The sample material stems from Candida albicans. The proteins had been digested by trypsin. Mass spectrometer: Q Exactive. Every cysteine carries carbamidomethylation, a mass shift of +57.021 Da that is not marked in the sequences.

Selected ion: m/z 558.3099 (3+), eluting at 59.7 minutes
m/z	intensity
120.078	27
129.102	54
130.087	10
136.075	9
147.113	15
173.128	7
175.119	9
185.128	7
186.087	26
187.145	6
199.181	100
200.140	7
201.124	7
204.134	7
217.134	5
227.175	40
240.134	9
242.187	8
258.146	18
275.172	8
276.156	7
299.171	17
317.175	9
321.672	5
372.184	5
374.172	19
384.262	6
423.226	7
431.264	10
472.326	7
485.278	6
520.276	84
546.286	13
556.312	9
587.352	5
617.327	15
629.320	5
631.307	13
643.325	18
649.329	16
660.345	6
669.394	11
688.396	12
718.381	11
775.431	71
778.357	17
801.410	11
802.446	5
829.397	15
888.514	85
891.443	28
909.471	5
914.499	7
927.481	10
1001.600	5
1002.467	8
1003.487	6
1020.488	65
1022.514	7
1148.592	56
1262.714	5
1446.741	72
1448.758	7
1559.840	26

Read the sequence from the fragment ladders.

A neutral mass of 1671.908 Da follows from the precursor at m/z 558.3099 with charge 3+.

Beginning at water plus a proton (19.018), read the y ions from the C-terminus:
y1 147.113: +128.095 = K
y2 276.156: +129.043 = E
y3 423.226: +147.070 = F
y4 520.276: +97.050 = P
y5 649.329: +129.053 = E
y6 778.357: +129.028 = E
y7 891.443: +113.086 = L/I
y8 1020.488: +129.045 = E
y9 1148.592: +128.104 = K
y? 1446.741: +298.149 = a stretch of undetermined residues
y? 1559.840: +113.099 = L/I
Last y -> MH+ (whole peptide): 113.08 = L/I

The steps fix LL<gap 298.149>KELEEPFEK, where a mass stands for residues that they leave open. L stands for leucine or isoleucine, which have the same mass.

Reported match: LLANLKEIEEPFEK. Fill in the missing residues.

298.149 = ANL (calculated 298.164)
The peptide's calculated mass is 1671.908 Da.

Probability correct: 99%
Peaks accounted for:
147.113 → y1
276.156 → y2
423.226 → y3
520.276 → y4
649.329 → y5
778.357 → y6
891.443 → y7
1020.488 → y8
1148.592 → y9
1446.741 → y12
1559.840 → y13
227.175 → b2
129.102 → y1-H2O
130.087 → y1-NH3
258.146 → y2-H2O
631.307 → y5-H2O
1002.467 → y8-H2O
199.181 → a2
185.128 → int(LA)
186.087 → int(AN)
242.187 → int(LK)
299.171 → int(LAN)
374.172 → int(EPF)